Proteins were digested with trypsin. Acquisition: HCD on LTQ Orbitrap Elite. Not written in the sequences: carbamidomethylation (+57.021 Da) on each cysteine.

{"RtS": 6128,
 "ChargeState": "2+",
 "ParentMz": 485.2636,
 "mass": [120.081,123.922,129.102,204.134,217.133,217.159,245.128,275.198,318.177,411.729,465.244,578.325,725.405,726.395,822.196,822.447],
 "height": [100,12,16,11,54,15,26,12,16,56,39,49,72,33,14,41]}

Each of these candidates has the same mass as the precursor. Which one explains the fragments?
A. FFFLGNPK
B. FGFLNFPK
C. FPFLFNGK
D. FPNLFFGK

C, i.e. FPFLFNGK.

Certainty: 99%
Explained peaks: F immonium at 120.081 | y1-H2O at 129.102 | y2 at 204.134 | a2 at 217.133 | b2 at 245.128 | y3 at 318.177 | y7^2 at 411.729 | y4 at 465.244 | y5 at 578.325 | y6 at 725.405 | y7 at 822.447